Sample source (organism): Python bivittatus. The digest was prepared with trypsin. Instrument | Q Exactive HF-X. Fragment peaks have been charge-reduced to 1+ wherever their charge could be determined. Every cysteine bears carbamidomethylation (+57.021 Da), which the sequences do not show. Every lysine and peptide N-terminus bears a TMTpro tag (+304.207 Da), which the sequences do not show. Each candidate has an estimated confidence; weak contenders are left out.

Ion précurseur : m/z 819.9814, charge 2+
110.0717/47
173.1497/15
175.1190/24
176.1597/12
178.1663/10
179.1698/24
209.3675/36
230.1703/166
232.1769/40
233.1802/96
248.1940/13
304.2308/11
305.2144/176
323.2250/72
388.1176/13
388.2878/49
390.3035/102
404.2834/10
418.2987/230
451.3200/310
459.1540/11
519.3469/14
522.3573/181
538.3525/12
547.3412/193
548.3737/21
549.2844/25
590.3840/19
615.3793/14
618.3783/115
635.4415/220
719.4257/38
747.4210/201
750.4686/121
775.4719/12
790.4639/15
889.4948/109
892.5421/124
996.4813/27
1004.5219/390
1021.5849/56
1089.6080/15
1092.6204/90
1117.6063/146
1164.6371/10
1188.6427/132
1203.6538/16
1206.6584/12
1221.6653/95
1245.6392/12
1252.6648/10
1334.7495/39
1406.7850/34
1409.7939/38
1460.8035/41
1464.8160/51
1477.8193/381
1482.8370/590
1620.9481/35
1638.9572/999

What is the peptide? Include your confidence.
LEAEAADLAK 0.99

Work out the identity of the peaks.
precursor 1638.9572 | b7 1004.5219 | y1 451.3200 | b1 418.2987 | y3 635.4415 | b4 747.4210 | b2 547.3412 | y2 522.3573 | intact tag 305.2144 | b8 1117.6063 | b9 1188.6427 | y6 892.5421 | y4 750.4686 | b3 618.3783 | b6 889.4948 | a1 390.3035 | y9 1221.6653 | y8 1092.6204 | y7 1021.5849 | a4 719.4257 | a3 590.3840 | y9-H2O 1203.6538 | a8 1089.6080 | a2 519.3469

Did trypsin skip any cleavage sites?
None present.